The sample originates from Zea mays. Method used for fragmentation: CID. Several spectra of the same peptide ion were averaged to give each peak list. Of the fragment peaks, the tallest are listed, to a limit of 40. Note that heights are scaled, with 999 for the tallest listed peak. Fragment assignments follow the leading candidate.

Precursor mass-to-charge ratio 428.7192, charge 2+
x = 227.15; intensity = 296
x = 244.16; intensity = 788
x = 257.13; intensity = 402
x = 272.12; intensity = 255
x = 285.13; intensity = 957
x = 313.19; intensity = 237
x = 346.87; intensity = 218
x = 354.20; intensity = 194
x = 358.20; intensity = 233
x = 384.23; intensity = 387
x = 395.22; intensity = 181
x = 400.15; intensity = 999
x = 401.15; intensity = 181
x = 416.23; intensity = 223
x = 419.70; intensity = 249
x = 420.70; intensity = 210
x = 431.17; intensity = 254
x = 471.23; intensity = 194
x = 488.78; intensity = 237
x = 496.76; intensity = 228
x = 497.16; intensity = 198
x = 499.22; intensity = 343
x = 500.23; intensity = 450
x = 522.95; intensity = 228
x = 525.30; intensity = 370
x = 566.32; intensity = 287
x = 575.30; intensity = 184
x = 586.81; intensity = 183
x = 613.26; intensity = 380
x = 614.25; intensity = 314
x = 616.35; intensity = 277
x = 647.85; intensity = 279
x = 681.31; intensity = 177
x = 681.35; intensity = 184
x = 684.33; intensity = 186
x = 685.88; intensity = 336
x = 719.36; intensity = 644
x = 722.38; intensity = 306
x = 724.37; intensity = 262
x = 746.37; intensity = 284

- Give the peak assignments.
  244.16	y(2)
257.13	a(2)
285.13	b(2)
358.20	y(3)
400.15	b(3)
401.15	b(3) M+1
419.70	p-H2O^2
471.23	a(4)
499.22	b(4)
613.26	b(5)
719.36	y(6)

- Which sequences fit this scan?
  1) HFDVNPK (0.98)

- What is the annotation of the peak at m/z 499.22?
  The peak at m/z 499.22 is the ion b(4), which here means the first 4 residues (HFDV), charge 1+.

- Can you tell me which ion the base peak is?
  The annotation at m/z 400.15 is b(3), which stands for the first 3 residues (HFD), charge 1+.

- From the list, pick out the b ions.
  b2, b3, b4 and b5.

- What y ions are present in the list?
  y2, y3 and y6.